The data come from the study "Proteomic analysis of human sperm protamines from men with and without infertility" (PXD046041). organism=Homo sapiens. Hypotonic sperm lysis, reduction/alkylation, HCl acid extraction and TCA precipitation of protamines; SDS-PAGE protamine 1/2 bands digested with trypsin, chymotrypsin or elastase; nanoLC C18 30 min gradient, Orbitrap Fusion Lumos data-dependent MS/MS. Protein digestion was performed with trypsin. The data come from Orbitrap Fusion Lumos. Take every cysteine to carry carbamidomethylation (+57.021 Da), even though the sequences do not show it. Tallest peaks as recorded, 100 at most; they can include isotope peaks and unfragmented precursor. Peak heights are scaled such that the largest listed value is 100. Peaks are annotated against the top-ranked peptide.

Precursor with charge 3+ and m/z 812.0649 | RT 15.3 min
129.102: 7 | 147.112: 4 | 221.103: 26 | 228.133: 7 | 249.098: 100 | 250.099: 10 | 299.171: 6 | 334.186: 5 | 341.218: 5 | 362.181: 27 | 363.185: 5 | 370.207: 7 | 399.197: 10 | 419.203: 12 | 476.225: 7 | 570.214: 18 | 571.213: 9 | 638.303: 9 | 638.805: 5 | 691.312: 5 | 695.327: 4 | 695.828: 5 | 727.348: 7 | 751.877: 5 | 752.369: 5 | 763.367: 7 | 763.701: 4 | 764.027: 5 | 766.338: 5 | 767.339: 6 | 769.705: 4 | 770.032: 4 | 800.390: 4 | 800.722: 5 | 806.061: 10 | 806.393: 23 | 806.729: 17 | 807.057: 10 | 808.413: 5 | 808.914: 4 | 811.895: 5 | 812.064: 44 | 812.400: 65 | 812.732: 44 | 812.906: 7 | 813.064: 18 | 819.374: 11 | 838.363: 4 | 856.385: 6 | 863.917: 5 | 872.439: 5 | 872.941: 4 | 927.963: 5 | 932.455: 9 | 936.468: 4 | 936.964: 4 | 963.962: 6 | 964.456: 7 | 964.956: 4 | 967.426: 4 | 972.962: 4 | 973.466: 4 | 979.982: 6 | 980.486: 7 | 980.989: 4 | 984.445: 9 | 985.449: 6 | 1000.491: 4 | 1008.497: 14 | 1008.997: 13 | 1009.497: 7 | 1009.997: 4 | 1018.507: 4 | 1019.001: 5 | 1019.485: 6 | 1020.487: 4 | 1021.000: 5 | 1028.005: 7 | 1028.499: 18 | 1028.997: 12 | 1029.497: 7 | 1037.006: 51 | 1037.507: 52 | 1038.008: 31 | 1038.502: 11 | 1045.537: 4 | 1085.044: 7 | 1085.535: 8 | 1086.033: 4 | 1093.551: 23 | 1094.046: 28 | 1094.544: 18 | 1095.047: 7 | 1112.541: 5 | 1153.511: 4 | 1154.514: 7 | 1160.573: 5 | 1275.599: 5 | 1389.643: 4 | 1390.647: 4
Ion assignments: 147.112 is y1+, 399.197 is y3+, 727.348 is y6+, 856.385 is y7+, 984.445 is y8+, 1112.541 is y9+, 1275.599 is y10+, 638.303 is y10++, 1389.643 is y11+, 695.327 is y11++, 751.877 is y12++, 808.413 is y13++, 872.439 is y14++, 936.468 is y15++, 979.982 is y16++, 1008.497 is y17++, 1037.006 is y18++, 1093.551 is y19++, 249.098 is b2+, 362.181 is b3+, 419.203 is b4+, 476.225 is b5+, 691.312 is b7+, 819.374 is b8+, 932.455 is b9+, 1045.537 is b10+, 1018.507 is b18++, 129.102 is y1-H2O+, 967.426 is y8-NH3+, 863.917 is y14-NH3++, 927.963 is y15-NH3++, 1028.005 is y18-H2O++, 1085.044 is y19-NH3++, 221.103 is a2+, 334.186 is a3+, 806.061 is p-H2O+++, 806.393 is p-NH3+++, 812.064 is p+++, 228.133 is internal-LN, 341.218 is internal-LLN, 370.207 is internal-QQL, 250.099 is b2+ isotope, 363.185 is b3+ isotope, 638.805 is y10++ isotope, 695.828 is y11++ isotope, 806.729 is p-NH3+++ isotope, 807.057 is p-NH3+++ 2nd isotope, 808.914 is y13++ isotope, 812.400 is p+++ isotope, 812.732 is p+++ 2nd isotope, 813.064 is p+++ 3rd isotope, 872.941 is y14++ isotope, 936.964 is y15++ isotope, 980.486 is y16++ isotope, 980.989 is y16++ 2nd isotope, 985.449 is y8+ isotope, 1008.997 is y17++ isotope, 1009.497 is y17++ 2nd isotope, 1009.997 is y17++ 3rd isotope, 1019.001 is b18++ isotope, 1037.507 is y18++ isotope, 1038.008 is y18++ 2nd isotope, 1038.502 is y18++ 3rd isotope, 1094.046 is y19++ isotope, 1094.544 is y19++ 2nd isotope, 1095.047 is y19++ 3rd isotope, 1390.647 is y11+ isotope
Proposed sequence: [-17.0265]-QHLGGSQQLLNYKQEGRDHDK
Confidence: 0.99
Molecular formula: C103H160N34O35
Theoretical neutral mass: 2433.1785 Da
Precursor error: -2.3 ppm
Share of listed intensity explained: 81%
Bonds covered: 16 of 20
From protein: Semenogelin-2 (SEMG2, Q02383)
Protein positions: 98-118